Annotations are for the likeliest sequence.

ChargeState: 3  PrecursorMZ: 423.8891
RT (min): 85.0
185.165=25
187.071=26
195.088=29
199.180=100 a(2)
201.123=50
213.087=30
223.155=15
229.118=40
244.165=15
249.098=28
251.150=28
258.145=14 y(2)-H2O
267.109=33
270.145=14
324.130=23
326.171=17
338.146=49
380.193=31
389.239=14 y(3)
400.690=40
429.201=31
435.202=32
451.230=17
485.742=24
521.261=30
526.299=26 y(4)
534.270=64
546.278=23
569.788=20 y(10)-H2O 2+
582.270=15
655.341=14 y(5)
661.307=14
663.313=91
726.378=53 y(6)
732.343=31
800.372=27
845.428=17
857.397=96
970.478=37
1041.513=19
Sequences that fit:
* LIDAMAEHIEK (90%)
Theoretical neutral mass: 1268.6435 Da
Error: +1.6 ppm
Organism: Chlorobaculum tepidum
Neutral mass: 1268.645 Da
Order not shown by the fragments: L1-M5, I9-K11
Likely interfering peptide: MPALGHEVMER, charge 3, m/z 423.87; its peaks: y(3) 435.202, y(4) 534.270, y(5) 663.313, y(6) 800.372, y(7) 857.397, y(8) 970.478, y(9) 1041.513

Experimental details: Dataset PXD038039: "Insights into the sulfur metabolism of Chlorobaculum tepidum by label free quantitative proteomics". The material is from Chlorobaculum tepidum TLS. Recorded for this sample: material: whole cell lysate; time: 20 hours post incubation. Enzyme: trypsin. MS2 fragmentation method: HCD.